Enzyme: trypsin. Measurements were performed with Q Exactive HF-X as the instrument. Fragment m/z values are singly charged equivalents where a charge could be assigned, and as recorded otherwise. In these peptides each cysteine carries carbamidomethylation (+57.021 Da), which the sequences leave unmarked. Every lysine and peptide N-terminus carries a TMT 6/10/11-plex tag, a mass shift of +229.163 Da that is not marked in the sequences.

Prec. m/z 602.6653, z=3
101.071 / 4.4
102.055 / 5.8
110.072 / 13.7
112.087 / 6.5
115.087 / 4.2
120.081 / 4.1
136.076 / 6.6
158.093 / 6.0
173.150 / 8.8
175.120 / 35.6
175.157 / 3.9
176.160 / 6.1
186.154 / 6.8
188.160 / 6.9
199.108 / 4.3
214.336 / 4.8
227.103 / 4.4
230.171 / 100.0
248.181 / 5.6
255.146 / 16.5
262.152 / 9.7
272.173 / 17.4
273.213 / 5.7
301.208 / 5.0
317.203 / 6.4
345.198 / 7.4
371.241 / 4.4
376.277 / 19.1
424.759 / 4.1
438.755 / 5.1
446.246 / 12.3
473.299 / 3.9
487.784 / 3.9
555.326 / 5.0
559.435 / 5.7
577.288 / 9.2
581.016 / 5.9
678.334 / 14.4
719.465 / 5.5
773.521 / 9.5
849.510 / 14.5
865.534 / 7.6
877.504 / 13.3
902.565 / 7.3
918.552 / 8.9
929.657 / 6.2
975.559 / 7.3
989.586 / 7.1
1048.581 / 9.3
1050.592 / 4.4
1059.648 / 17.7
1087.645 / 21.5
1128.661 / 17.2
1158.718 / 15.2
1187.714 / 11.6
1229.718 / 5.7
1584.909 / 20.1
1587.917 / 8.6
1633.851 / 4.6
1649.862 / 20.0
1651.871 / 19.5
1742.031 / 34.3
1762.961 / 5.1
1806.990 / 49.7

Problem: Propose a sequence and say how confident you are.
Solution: SEMTPEELQKR, probability 99%

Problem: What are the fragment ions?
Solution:
ion	m/z
whole tag	230.171
y1+	175.120
y7+	1128.661
b4+	678.334
b2+	446.246
y4+	773.521
b3+	577.288
y5+	902.565
imm R-NH3	112.087
b1+	317.203
y1-NH3+	158.093
imm E	102.055
y8+	1229.718
imm Q	101.071

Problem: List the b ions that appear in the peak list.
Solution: b1, b2, b3 and b4.

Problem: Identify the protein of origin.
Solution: Small nuclear ribonucleoprotein Sm D2 (SNRPD2, P62316), residues 9 to 19.

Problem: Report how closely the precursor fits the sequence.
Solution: The m/z should be 602.6659 in theory, so the error is -1.0 ppm.